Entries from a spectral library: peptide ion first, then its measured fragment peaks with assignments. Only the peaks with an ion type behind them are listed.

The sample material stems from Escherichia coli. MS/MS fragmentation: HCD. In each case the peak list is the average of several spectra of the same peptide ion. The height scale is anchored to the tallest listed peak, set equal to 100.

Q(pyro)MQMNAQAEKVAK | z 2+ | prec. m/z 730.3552
371.138   100 b3 | 129.102   41 y1-H2O | 844.489   30 y8 | 958.531   28 y9 | 218.150   28 y2
147.113   28 y1 | 101.071   26 immonium Q | 687.257   25 b6 | 722.354   21 parent-NH3^2 13C | 645.393   18 y6
721.848   17 parent-NH3^2 | 773.454   17 y7 | 130.086   16 y1-NH3 | 243.080   16 b2 | 1089.570   16 y10
545.292   12 y10^2 | 445.312   12 y4 | 317.217   11 y3 | 941.503   10 y9-NH3 | 502.178   9 b4
215.085   9 a2 | 600.808   9 y11-NH3^2 | 1072.536   9 y10-NH3 | 1242.560   9 b11 | 616.221   8 b5
Estimated confidence: 99%

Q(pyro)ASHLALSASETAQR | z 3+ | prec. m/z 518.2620
591.290   100 b6 | 475.264   79 y4 | 520.252   65 b5 | 407.168   58 b4 | 175.119   52 y1
691.339   47 y6 | 773.395   41 b8-H2O | 110.072   36 immonium H | 374.215   35 y3 | 704.374   35 b7
604.307   31 y5 | 492.258   24 a5 | 379.173   22 a4 | 791.407   18 b8 | 303.178   16 y2
286.151   15 y2-NH3 | 189.087   15 internal SE-CO | 217.083   15 internal SE | 586.296   14 y5-H2O | 673.329   14 y6-H2O
183.113   12 internal LS-H2O | 762.375   12 y7 | 844.434   12 b9-H2O | 201.124   11 internal LS | 849.408   9 y8
173.093   9 internal TA | 199.072   9 internal SE-H2O | 931.464   8 b10-H2O | 145.098   8 internal TA-CO | 158.093   8 y1-NH3
200.103   8 internal AQ | 251.151   8 internal HL | 831.399   7 y8-H2O | 676.377   6 a7 | 173.129   6 internal LS-CO
357.189   6 y3-NH3 | 744.365   5 y7-H2O | 155.082   5 a2 | 112.087   5 immonium R-NH3 | 563.293   5 a6
Estimated confidence: 99%